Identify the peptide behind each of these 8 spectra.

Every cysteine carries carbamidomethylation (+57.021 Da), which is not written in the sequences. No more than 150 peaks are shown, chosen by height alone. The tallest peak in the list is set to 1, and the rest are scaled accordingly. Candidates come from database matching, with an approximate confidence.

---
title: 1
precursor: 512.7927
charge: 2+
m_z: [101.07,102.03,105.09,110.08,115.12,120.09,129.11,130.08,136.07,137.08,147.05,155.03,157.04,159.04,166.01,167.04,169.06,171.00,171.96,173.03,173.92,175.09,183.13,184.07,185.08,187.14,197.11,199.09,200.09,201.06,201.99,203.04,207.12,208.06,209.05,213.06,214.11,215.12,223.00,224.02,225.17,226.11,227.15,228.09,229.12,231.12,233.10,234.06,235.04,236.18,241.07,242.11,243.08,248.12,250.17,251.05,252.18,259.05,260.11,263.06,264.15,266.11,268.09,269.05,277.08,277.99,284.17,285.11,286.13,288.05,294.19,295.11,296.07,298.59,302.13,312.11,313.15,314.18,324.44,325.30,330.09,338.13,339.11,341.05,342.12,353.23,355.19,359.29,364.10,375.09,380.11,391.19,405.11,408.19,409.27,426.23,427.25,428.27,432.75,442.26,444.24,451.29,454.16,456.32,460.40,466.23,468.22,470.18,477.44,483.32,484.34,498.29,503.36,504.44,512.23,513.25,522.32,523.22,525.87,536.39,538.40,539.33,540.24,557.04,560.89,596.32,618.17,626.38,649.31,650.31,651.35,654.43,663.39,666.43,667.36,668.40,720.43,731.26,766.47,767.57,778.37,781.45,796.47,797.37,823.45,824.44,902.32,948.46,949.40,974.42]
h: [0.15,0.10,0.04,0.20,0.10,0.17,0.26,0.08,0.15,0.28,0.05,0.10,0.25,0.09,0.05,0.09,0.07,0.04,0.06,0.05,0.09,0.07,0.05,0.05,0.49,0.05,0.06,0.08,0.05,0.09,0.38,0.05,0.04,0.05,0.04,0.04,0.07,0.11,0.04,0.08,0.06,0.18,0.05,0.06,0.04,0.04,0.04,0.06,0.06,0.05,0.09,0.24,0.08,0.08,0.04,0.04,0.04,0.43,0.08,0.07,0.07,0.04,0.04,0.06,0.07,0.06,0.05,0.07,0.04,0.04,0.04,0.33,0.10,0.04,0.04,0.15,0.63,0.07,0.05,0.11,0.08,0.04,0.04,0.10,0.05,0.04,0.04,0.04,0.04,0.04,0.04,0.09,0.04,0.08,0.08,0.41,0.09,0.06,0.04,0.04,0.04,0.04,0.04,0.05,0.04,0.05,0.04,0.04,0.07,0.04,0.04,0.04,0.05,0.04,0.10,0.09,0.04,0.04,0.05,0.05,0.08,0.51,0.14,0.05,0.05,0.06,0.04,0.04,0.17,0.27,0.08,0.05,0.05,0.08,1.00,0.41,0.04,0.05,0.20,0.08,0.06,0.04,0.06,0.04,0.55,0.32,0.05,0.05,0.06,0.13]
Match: SNGVQLLQR[+10.0083] (0.99)
Fragment annotation:
m/z 167.04: y1-18
m/z 185.08: y1
m/z 201.99: b2
m/z 231.12: a3
m/z 241.07: b3-18
m/z 242.11: b3-17
m/z 259.05: b3
m/z 295.11: y2-18
m/z 313.15: y2
m/z 330.09: a4
m/z 341.05: b4-17
m/z 408.19: y3-18
m/z 409.27: y3-17
m/z 426.23: y3
m/z 427.25: y3+i
m/z 468.22: b5-18
m/z 522.32: y4-17
m/z 539.33: y4
m/z 540.24: y4+i
m/z 650.31: y5-17
m/z 651.35: y5-17+i
m/z 667.36: y5
m/z 668.40: y5+i
m/z 766.47: y6
m/z 767.57: y6+i
m/z 823.45: y7
m/z 824.44: y7+i

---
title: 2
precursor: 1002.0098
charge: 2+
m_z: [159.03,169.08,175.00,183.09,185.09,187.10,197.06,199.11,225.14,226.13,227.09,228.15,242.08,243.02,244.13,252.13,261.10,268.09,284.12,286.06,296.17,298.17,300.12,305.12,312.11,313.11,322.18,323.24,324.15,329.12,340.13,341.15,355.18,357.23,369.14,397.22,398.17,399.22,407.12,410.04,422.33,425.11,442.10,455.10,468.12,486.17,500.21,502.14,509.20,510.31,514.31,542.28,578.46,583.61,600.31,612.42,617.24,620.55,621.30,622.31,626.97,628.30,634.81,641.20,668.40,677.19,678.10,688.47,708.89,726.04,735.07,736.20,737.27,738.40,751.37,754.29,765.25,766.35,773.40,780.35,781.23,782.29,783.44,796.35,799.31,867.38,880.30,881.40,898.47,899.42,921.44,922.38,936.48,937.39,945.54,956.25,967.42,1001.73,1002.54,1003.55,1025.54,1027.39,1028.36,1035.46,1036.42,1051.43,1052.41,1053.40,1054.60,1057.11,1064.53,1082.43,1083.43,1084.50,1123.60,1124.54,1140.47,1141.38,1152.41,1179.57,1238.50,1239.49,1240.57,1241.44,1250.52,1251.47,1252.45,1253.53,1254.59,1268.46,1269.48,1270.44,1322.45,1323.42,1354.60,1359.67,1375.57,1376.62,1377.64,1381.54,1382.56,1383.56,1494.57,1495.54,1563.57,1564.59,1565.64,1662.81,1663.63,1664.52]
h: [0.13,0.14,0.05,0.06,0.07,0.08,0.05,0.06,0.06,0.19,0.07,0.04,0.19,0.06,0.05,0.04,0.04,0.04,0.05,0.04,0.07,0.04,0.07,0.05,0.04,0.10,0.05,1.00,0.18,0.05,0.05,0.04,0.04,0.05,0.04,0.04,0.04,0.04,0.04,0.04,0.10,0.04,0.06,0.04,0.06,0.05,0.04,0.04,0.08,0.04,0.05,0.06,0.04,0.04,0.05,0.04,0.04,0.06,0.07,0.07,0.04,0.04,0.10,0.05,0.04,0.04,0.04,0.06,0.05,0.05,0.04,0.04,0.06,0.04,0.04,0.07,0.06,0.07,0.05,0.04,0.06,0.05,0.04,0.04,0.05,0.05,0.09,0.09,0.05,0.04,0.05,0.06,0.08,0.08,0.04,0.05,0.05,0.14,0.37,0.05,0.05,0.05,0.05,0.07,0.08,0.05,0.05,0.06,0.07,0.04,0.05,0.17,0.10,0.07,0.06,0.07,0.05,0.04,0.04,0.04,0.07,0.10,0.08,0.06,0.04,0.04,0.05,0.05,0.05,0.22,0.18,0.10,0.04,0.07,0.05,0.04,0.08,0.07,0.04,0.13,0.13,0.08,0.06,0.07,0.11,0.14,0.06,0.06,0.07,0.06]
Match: LQAEWHDSDWILSVPAK[+8.0142] (0.99)
Fragment annotation:
m/z 159.03: imm. W
m/z 225.14: b2-17
m/z 226.13: y2
m/z 242.08: b2
m/z 296.17: b3-17
m/z 305.12: y3-18
m/z 313.11: b3
m/z 323.24: y3
m/z 422.33: y4
m/z 425.11: b4-17
m/z 442.10: b4
m/z 509.20: y5
m/z 600.31: a5
m/z 622.31: y6
m/z 628.30: b5
m/z 634.81: b10^2
m/z 737.27: a6
m/z 765.25: b6
m/z 880.30: b7
m/z 881.40: y15^2
m/z 921.44: y8
m/z 936.48: y16-18^2
m/z 967.42: b8
m/z 1036.42: y9
m/z 1082.43: b9
m/z 1083.43: b9+i
m/z 1123.60: y10
m/z 1238.50: y11
m/z 1250.52: b10-18
m/z 1268.46: b10
m/z 1269.48: b10+i
m/z 1375.57: y12
m/z 1376.62: y12+i
m/z 1381.54: b11
m/z 1382.56: b11+i
m/z 1494.57: b12
m/z 1563.57: b13-18
m/z 1564.59: b13-17
m/z 1565.64: b13-17+i
m/z 1662.81: b14-18

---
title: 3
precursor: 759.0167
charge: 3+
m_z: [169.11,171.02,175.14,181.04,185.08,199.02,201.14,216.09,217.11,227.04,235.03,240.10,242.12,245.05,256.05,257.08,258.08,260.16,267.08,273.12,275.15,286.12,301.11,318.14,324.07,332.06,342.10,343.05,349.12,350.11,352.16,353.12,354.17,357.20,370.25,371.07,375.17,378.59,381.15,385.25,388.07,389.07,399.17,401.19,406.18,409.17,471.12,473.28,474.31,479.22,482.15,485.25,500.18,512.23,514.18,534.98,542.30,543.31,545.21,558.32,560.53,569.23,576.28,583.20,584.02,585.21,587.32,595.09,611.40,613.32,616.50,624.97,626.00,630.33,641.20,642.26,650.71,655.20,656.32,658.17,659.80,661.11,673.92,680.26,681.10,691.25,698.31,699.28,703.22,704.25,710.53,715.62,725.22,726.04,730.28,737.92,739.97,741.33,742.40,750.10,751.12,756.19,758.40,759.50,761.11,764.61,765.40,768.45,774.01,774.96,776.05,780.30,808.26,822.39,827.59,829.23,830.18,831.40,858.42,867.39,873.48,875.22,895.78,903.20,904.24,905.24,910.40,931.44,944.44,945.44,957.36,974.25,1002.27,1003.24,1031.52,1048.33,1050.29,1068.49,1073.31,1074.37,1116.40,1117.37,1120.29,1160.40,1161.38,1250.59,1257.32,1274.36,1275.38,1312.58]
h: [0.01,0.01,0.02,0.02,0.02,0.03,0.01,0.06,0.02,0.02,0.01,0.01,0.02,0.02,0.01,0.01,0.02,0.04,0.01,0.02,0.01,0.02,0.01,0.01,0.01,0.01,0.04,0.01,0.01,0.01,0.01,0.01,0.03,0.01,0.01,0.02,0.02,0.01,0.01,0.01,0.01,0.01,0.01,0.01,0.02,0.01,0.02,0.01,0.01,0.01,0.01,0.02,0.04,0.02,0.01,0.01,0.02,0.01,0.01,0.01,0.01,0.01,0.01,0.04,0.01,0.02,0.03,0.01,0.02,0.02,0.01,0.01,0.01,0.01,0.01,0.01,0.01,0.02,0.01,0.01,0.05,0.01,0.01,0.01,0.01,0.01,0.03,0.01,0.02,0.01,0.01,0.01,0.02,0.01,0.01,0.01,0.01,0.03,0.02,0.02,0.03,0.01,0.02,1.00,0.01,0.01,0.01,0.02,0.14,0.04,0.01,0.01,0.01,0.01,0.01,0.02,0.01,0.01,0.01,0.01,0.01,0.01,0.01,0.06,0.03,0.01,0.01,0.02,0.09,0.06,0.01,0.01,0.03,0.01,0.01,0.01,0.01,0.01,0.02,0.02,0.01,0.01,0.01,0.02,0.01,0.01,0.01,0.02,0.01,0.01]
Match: SQGDPEDPHDEHYLLATQSK[+8.0142] (0.99)
Fragment annotation:
m/z 199.02: b2-17
m/z 216.09: b2
m/z 242.12: y2
m/z 245.05: a3
m/z 256.05: b3-17
m/z 273.12: b3
m/z 352.16: y3-18
m/z 370.25: y3
m/z 371.07: b4-17
m/z 388.07: b4
m/z 471.12: y4
m/z 482.15: b9^2
m/z 485.25: b5
m/z 542.30: y5
m/z 543.31: y5+i
m/z 655.20: y6
m/z 768.45: y7
m/z 774.01: y13^2
m/z 831.40: y14^2
m/z 867.39: b15^2
m/z 903.20: b16^2
m/z 931.44: y8
m/z 944.44: y16^2
m/z 1002.27: y17^2
m/z 1068.49: y9
m/z 1312.58: y11

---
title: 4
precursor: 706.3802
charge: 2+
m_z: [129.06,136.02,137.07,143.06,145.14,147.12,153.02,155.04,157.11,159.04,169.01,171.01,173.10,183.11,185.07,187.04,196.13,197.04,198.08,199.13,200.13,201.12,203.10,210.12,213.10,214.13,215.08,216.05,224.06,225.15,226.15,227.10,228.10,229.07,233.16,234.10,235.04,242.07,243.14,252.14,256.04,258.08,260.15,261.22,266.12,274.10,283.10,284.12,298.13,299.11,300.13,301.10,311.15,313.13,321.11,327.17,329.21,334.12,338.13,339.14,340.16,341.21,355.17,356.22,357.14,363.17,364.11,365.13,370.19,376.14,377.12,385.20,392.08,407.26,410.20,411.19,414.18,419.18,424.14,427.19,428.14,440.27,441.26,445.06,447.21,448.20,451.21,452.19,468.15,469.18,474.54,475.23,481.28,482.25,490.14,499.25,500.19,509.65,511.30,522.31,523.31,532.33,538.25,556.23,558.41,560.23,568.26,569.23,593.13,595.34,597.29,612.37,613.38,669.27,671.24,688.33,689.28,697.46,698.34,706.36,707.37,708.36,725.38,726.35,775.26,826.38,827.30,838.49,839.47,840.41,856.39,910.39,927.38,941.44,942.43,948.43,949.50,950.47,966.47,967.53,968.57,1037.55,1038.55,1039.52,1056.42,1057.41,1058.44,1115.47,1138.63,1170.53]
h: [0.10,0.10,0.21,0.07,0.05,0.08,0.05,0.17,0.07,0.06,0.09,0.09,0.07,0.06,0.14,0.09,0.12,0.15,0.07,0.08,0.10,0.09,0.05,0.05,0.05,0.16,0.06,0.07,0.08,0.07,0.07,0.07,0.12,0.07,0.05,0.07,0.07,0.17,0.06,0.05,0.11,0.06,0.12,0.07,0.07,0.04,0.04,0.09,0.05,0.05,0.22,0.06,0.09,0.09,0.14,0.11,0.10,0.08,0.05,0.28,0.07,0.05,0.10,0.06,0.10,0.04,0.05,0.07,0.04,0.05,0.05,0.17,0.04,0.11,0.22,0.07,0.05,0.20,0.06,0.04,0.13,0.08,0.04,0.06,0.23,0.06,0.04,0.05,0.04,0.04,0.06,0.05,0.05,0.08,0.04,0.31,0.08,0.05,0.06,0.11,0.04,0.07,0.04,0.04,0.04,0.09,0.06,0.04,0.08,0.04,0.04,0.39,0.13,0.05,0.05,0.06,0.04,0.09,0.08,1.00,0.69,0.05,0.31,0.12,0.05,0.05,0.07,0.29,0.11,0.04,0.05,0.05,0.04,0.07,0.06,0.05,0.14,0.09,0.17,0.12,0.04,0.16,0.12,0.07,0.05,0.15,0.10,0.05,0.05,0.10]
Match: EGSTAQLIINTEK[+8.0142] (0.99)
Fragment annotation:
m/z 137.07: y1-18
m/z 155.04: y1
m/z 159.04: a2
m/z 169.01: b2-18
m/z 187.04: b2
m/z 256.04: b3-18
m/z 266.12: y2-18
m/z 274.10: b3
m/z 284.12: y2
m/z 357.14: b4-18
m/z 385.20: y3
m/z 428.14: b5-18
m/z 499.25: y4
m/z 500.19: y4+i
m/z 556.23: b6-18
m/z 612.37: y5
m/z 613.38: y5+i
m/z 669.27: b7-18
m/z 697.46: p-18^2
m/z 725.38: y6
m/z 726.35: y6+i
m/z 838.49: y7
m/z 839.47: y7+i
m/z 966.47: y8
m/z 967.53: y8+i
m/z 1037.55: y9
m/z 1038.55: y9+i
m/z 1138.63: y10

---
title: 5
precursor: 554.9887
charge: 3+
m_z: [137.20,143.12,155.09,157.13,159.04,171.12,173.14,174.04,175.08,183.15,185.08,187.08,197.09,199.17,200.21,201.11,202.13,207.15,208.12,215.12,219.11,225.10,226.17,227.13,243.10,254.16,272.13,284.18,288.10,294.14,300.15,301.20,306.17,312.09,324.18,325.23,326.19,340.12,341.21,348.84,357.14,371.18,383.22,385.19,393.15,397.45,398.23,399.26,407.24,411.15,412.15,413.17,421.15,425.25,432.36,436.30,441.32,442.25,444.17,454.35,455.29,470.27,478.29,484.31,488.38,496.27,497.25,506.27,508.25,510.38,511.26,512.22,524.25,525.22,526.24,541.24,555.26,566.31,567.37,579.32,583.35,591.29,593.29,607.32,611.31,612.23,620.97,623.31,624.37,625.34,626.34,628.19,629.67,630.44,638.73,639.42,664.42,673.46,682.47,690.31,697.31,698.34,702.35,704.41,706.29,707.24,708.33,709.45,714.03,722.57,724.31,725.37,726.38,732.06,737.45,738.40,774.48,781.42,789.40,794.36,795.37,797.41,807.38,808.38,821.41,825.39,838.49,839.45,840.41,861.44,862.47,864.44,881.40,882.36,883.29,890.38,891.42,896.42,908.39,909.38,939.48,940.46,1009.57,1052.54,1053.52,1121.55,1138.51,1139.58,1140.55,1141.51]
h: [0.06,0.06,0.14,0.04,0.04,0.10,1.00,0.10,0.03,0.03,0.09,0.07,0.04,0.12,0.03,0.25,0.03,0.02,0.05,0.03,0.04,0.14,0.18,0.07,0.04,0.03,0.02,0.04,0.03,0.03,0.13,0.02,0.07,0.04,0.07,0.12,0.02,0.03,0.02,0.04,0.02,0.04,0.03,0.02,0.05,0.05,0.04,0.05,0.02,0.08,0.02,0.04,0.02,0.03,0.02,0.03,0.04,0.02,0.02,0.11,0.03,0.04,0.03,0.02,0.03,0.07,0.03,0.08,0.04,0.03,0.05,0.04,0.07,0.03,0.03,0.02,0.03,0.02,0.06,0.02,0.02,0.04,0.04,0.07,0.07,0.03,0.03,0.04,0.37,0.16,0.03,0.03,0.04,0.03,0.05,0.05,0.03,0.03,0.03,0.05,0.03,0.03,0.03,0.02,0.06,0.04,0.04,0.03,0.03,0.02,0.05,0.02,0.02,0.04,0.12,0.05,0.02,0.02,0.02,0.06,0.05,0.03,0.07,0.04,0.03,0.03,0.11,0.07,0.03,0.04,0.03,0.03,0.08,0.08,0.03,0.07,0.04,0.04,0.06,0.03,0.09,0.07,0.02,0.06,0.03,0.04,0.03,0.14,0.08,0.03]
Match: TVVSHSLTTLGLEVAK[+8.0142] (0.99)
Fragment annotation:
m/z 155.09: y1
m/z 173.14: a2
m/z 201.11: b2
m/z 226.17: y2
m/z 272.13: a3
m/z 300.15: b3
m/z 325.23: y3
m/z 454.35: y4
m/z 455.29: y4+i
m/z 506.27: b5-18
m/z 524.25: b5
m/z 525.22: b5+i
m/z 567.37: y5
m/z 611.31: b6
m/z 612.23: b6+i
m/z 624.37: y6
m/z 625.34: y6+i
m/z 724.31: b7
m/z 725.37: b7+i
m/z 737.45: y7
m/z 738.40: y7+i
m/z 825.39: b8
m/z 838.49: y8
m/z 839.45: y8+i
m/z 939.48: y9
m/z 940.46: y9+i
m/z 1139.58: y11
m/z 1140.55: y11+i

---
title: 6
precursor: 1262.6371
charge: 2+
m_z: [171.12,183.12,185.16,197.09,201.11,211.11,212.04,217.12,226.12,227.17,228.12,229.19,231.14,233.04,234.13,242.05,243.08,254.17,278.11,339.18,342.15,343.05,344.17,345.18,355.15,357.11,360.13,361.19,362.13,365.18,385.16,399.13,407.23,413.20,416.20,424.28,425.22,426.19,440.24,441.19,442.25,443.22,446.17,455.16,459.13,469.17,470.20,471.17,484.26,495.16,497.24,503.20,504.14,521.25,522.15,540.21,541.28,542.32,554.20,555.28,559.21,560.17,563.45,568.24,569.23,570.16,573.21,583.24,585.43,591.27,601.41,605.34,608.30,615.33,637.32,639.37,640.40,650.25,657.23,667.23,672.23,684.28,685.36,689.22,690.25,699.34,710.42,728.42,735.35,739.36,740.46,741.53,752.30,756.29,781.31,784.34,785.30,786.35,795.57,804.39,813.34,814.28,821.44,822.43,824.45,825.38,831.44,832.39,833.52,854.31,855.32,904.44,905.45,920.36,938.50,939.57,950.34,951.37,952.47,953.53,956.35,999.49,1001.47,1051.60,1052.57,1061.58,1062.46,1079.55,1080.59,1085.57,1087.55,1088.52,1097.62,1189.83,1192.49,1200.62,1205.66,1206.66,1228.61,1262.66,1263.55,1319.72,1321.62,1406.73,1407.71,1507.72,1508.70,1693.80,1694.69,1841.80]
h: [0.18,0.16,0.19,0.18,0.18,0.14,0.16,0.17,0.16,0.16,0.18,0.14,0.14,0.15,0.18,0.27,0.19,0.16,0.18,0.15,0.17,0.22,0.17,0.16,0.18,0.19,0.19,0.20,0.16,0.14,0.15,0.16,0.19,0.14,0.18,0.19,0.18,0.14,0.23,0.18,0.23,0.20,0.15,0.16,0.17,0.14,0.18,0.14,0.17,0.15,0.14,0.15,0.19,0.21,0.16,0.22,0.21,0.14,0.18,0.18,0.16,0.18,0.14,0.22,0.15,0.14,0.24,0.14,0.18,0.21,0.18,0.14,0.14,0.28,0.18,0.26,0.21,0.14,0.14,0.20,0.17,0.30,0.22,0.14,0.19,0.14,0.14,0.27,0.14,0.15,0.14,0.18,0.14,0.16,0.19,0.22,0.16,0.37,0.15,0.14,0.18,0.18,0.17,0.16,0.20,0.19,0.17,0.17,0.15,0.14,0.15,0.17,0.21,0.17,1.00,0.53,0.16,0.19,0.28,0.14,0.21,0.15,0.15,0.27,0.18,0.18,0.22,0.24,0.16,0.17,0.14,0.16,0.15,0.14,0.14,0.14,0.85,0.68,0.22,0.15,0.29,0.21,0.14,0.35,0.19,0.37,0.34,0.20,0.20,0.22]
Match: YGSYNVFWTSNPGLPLLTEMVK[+8.0142] (0.99)
Fragment annotation:
m/z 254.17: y2
m/z 385.16: y3
m/z 471.17: b4
m/z 497.24: y4-17
m/z 568.24: b5-17
m/z 615.33: y5
m/z 667.23: b6-17
m/z 684.28: b6
m/z 710.42: y6-18
m/z 728.42: y6
m/z 813.34: b7-18
m/z 814.28: b7-17
m/z 824.45: y7-17
m/z 831.44: b7
m/z 938.50: y8
m/z 939.57: y8+i
m/z 999.49: b8-18
m/z 1051.60: y9
m/z 1052.57: y9+i
m/z 1205.66: y11
m/z 1206.66: y11+i
m/z 1319.72: y12
m/z 1406.73: y13
m/z 1407.71: y13+i
m/z 1507.72: y14
m/z 1508.70: y14+i
m/z 1693.80: y15
m/z 1694.69: y15+i

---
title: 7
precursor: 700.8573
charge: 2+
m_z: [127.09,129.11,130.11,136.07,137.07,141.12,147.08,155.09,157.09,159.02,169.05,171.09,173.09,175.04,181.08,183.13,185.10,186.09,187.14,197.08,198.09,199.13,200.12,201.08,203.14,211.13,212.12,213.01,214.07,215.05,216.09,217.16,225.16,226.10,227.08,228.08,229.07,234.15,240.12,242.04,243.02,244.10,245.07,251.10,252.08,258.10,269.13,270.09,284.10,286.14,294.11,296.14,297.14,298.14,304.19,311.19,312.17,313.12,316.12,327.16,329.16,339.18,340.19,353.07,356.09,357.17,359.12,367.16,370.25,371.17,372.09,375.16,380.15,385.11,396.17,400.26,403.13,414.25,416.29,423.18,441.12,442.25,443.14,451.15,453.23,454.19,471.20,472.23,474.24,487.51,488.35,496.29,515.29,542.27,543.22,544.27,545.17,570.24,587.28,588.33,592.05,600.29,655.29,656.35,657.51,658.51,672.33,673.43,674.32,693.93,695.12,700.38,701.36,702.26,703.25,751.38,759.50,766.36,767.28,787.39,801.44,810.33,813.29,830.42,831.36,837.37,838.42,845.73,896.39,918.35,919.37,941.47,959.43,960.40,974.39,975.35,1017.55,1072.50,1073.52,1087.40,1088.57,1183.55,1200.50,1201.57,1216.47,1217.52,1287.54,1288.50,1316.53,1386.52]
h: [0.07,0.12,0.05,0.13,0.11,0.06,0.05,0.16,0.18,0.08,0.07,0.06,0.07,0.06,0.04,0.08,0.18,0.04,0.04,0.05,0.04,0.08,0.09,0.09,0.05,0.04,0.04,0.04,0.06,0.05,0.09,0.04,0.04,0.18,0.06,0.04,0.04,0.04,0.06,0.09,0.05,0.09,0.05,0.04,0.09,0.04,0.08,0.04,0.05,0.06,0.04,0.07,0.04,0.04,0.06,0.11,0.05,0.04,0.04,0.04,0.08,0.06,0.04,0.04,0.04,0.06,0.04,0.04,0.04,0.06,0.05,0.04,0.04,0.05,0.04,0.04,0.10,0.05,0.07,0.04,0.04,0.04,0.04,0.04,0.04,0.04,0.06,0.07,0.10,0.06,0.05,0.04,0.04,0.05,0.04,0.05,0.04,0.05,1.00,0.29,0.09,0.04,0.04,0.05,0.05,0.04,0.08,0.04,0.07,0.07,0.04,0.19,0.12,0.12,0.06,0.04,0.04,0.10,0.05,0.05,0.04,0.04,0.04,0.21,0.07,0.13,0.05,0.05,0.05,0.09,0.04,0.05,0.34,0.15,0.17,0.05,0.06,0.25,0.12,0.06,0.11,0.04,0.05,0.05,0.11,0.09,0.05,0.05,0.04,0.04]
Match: ISQLEQDLASMR[+10.0083] (0.99)
Fragment annotation:
m/z 173.09: a2
m/z 183.13: b2-18
m/z 185.10: y1
m/z 201.08: b2
m/z 311.19: b3-18
m/z 316.12: y2
m/z 329.16: b3
m/z 403.13: y3
m/z 414.25: a4
m/z 474.24: y4
m/z 570.24: y5-17
m/z 587.28: y5
m/z 588.33: y5+i
m/z 830.42: y7
m/z 831.36: y7+i
m/z 941.47: y8-18
m/z 959.43: y8
m/z 960.40: y8+i
m/z 1072.50: y9
m/z 1073.52: y9+i
m/z 1183.55: y10-17
m/z 1200.50: y10
m/z 1216.47: b11
m/z 1217.52: b11+i
m/z 1287.54: y11

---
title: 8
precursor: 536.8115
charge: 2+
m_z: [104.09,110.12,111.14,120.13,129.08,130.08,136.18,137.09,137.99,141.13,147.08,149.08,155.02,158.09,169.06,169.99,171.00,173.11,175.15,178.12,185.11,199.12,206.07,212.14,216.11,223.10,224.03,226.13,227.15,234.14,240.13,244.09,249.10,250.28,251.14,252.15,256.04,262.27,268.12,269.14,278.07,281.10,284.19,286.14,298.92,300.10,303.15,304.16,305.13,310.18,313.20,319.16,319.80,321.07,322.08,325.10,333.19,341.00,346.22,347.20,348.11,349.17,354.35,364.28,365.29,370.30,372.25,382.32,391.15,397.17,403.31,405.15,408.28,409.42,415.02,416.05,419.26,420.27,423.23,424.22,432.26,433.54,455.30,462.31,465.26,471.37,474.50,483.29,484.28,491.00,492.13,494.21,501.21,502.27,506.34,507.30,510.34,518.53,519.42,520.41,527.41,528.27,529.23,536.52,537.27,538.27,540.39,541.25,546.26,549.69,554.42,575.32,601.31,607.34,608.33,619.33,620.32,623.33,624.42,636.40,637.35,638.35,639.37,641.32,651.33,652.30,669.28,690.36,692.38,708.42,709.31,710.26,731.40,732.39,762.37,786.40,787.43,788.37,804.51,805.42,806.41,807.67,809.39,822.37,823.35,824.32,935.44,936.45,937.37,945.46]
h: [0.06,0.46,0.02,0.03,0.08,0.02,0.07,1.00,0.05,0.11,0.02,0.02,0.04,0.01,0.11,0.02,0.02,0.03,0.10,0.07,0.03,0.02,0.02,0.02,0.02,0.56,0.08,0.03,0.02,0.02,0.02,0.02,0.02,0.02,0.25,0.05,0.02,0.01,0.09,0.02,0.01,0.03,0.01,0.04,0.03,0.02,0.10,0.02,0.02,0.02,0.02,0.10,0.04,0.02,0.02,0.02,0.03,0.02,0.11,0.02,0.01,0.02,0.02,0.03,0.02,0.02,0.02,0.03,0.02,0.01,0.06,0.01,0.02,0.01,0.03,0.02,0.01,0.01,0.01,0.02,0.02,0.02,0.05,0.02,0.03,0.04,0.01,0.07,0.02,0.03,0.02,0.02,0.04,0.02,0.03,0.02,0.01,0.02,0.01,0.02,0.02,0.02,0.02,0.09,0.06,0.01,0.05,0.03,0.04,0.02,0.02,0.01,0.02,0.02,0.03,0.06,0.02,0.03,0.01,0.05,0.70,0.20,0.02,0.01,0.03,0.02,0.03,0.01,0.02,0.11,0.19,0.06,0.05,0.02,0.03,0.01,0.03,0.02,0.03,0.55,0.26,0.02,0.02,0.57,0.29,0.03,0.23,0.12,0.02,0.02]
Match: MK[+8.0142]PAPGTGGLK[+8.0142] (0.99)
Fragment annotation:
m/z 137.09: y1-18
m/z 155.02: y1
m/z 240.13: a2
m/z 251.14: b2-17 or y2-17
m/z 268.12: b2 or y2
m/z 319.16: y7^2
m/z 382.32: y4
m/z 408.28: a4
m/z 465.26: y5-18
m/z 483.29: y5
m/z 484.28: y5+i
m/z 540.39: y6
m/z 619.33: y7-18
m/z 637.35: y7
m/z 638.35: y7+i
m/z 708.42: y8
m/z 731.40: b8-17
m/z 732.39: b8-17+i
m/z 805.42: y9
m/z 806.41: y9+i

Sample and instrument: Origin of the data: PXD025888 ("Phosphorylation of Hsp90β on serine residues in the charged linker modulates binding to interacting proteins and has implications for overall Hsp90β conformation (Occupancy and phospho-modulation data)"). Source organism: Homo sapiens. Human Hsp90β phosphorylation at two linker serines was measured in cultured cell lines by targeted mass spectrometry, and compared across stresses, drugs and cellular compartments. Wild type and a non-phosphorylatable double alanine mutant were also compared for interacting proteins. MS instrument: Orbitrap Fusion. Low-resolution MS/MS; allow 0.5 m/z on fragment masses.